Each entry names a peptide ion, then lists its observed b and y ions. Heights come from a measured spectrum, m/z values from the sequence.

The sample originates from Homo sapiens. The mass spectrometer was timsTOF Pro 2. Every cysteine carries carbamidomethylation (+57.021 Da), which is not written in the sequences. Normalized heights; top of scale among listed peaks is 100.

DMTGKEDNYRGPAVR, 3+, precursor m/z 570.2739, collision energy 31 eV
1) (247.0747 38) b2
2) (348.1224 22) b3
3) (442.2773 29) y4
4) (466.7567 19) y8++
5) (499.2987 25) y5
6) (524.2701 47) y9++
7) (533.2388 35) b5
8) (588.7914 50) y10++
9) (652.8389 66) y11++
10) (681.3497 64) y12++
11) (718.3171 31) b13++
12) (731.8735 100) y13++
13) (777.3083 8) b7
14) (1047.5330 9) y9

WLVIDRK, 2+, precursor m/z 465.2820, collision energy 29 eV
1) (300.1707 14) b2
2) (303.2139 17) y2
3) (399.2391 17) b3
4) (418.2408 19) y3
5) (531.3250 16) y4
6) (630.3933 100) y5
7) (743.4774 35) y6

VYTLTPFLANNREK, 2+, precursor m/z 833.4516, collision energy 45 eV
1) (263.1390 29) b2
2) (276.1554 55) y2
3) (364.1867 71) b3
4) (432.2565 29) y3
5) (477.2708 64) b4
6) (546.2994 29) y4
7) (578.3184 59) b5
8) (660.3423 19) y5
9) (675.3712 22) b6
10) (731.3795 19) y6
11) (822.4396 30) b7
12) (844.4636 18) y7
13) (991.5320 29) y8
14) (1006.5608 24) b9
15) (1088.5847 100) y9
16) (1189.6324 29) y10
17) (1302.7164 22) y11
18) (1403.7642 9) y12

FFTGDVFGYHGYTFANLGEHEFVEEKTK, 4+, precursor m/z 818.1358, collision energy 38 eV
1) (295.1441 24) b2
2) (376.2554 36) y3
3) (396.1918 59) b3
4) (505.2980 23) y4
5) (568.2402 47) b5
6) (573.7931 33) y9++
7) (634.3406 33) y5
8) (638.3144 100) y10++
9) (696.3064 33) b12++
10) (723.3672 35) y12++
11) (733.4091 47) y6
12) (780.3887 21) y13++
13) (814.3770 24) b7
14) (815.9072 49) y14++
15) (880.4775 39) y7
16) (889.4414 28) y15++
17) (939.9653 48) y16++
18) (1009.5201 35) y8
19) (1050.0077 61) y18++
20) (1146.5790 14) y9
21) (1200.0687 43) y20++
22) (1228.5422 28) b11
23) (1302.1136 30) y22++
24) (1332.6431 39) y11
25) (1445.7271 20) y12
26) (1488.1959 24) y26++

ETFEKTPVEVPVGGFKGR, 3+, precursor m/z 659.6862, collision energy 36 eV
1) (232.1404 46) y2
2) (311.1770 61) y6++
3) (409.2376 44) y8++
4) (417.2056 43) b7++
5) (458.7718 37) y9++
6) (507.2086 22) b4
7) (531.2611 100) b9++
8) (564.3253 31) y5
9) (572.8273 38) y11++
10) (621.3467 49) y6
11) (621.3537 91) y12++
12) (635.3035 42) b5
13) (671.8775 32) y13++
14) (720.4152 79) y7
15) (736.3512 31) b6
16) (800.4463 27) y15++
17) (809.4116 23) b15++
18) (817.4679 93) y8
19) (916.5363 35) y9
20) (932.4724 41) b8
21) (1045.5789 17) y10
22) (1061.5150 29) b9
23) (1144.6473 16) y11
24) (1160.5834 22) b10
25) (1241.7001 24) y12